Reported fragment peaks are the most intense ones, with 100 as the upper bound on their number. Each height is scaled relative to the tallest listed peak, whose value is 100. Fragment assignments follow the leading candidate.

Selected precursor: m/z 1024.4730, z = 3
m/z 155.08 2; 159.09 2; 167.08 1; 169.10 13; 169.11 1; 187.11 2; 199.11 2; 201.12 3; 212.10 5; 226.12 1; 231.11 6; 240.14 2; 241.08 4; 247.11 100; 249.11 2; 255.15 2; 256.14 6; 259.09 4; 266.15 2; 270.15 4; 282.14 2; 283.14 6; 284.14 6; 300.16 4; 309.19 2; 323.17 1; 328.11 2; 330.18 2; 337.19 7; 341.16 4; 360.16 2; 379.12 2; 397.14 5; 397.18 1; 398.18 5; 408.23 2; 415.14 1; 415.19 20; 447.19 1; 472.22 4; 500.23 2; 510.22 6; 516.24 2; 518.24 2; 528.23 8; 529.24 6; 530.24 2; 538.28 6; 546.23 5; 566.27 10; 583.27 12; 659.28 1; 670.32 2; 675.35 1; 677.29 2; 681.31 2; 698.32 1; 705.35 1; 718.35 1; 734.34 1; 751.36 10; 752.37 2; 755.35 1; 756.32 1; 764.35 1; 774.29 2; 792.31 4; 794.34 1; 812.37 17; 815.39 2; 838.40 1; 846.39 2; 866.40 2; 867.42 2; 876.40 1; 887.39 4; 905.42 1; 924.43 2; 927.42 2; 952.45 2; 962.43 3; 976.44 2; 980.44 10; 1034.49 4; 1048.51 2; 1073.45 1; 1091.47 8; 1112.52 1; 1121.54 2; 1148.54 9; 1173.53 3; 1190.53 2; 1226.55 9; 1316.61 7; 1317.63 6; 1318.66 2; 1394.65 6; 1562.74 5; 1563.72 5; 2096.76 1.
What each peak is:
155.08 internal-GP
159.09 W immonium
169.10 internal-AP
199.11 internal-PT
201.12 internal-SL
212.10 internal-GGP
226.12 internal-GPA
240.14 internal-APA
241.08 b2-H2O
247.11 y2
256.14 internal-PW-CO
259.09 b2
266.15 internal-PAP
270.15 internal-TAP
283.14 internal-GGPA
284.14 internal-PW
300.16 internal-DLA
323.17 internal-GPAP
328.11 b3-H2O
337.19 internal-APAP
341.16 internal-PWG
360.16 internal-LMD
398.18 internal-PWGG
415.14 b4-H2O
447.19 internal-SLMD
472.22 y5
528.23 b5-H2O
529.24 y6
546.23 b5
566.27 internal-PWGGPA
583.27 internal-PAPTTD
659.28 b6-H2O
677.29 b6
774.29 b7-H2O
792.31 b7
812.37 y8
887.39 b8-H2O
927.42 y9
976.44 b9
1073.45 b10-H2O
1091.47 b10
1190.53 b11
1226.55 y12
1394.65 y14
1562.74 y16
Candidate sequences:
1) EESSLMDLADVFTAPAPAPTTDPWGGPAPM, near certain
Molecular formula: C136H203N31O46S2
Monoisotopic mass: 3070.3940 Da
Explained intensity: 65%
Source protein: Epsin-1 (EPN1, Q9Y6I3)
Position in protein: 253-282
Species: Homo sapiens
Residues whose order the peaks leave open: S3-L5, L8-A9, F12-A14, P15-A16, P17-A18, P19-T21, P23-W24, G26-A28, P29-M30

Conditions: The analysed material came from Homo sapiens. Sample conditions: strain: HEK-293; material: cells; method: Q Exactive shotgun LC-MS/MS. Fragmentation was carried out by HCD.